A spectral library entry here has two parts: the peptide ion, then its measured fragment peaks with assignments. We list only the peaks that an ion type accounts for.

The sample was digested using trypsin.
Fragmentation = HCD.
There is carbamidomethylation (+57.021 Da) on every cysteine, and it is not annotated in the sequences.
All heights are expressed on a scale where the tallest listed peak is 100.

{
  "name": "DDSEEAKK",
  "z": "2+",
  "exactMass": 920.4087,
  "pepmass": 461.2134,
  "peakList": [[102.056, 13, "imm E"], [129.103, 100, "y1-H2O+"], [130.086, 34, "y1-NH3+"], [147.113, 49, "y1+"], [203.067, 31, "a2+"], [231.062, 26, "b2+"], [275.208, 13, "y2+"], [346.128, 9, "SEE internal"], [346.184, 20, "y6++"], [346.242, 13, "y3+"], [403.702, 14, "y7++"], [475.291, 14, "y4+"], [604.333, 9, "y5+"], [691.359, 31, "y6+"]]
}
Certainty: firm, 99%

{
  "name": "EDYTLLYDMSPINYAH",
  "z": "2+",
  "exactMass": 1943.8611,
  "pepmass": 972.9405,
  "peakList": [[156.077, 44, "y1+"], [187.145, 13, "TL-CO internal"], [215.139, 21, "TL internal"], [227.067, 12, "b2-H2O+"], [227.115, 27, "y2+"], [227.176, 13, "LL internal"], [245.077, 32, "b2+"], [247.109, 17, "YT-H2O internal"], [265.120, 12, "YT internal"], [325.188, 27, "PIN internal"], [380.146, 21, "a3+"], [408.146, 22, "b3+"], [488.253, 15, "PINY internal"], [491.180, 80, "b4-H2O+"], [504.219, 42, "y4+"], [509.190, 29, "b4+"], [604.262, 42, "b5-H2O+"], [622.276, 20, "b5+"], [714.359, 73, "y6+"], [717.343, 15, "b6-H2O+"], [735.363, 13, "b6+"], [801.392, 31, "y7+"], [932.432, 41, "y8+"], [1047.460, 52, "y9+"], [1210.525, 100, "y10+"], [1306.579, 10, "y11-NH3+"], [1323.603, 52, "y11+"], [1436.689, 20, "y12+"]]
}
Certainty: firm, 99%

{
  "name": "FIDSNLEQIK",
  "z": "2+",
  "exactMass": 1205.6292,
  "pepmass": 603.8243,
  "peakList": [[129.102, 25, "y1-H2O+"], [130.086, 15, "y1-NH3+"], [147.113, 29, "y1+"], [233.165, 100, "a2+"], [260.198, 10, "y2+"], [261.160, 14, "b2+"], [317.110, 5, "DSN internal"], [371.234, 5, "y3-NH3+"], [376.189, 7, "b3+"], [388.255, 8, "y3+"], [430.196, 7, "IDSN internal"], [517.300, 8, "y4+"], [630.383, 4, "y5+"], [744.426, 6, "y6+"], [831.460, 19, "y7+"], [928.480, 5, "y8-H2O+"], [929.466, 9, "y8-NH3+"], [946.483, 71, "y8+"], [1059.568, 8, "y9+"]]
}
Certainty: firm, 99%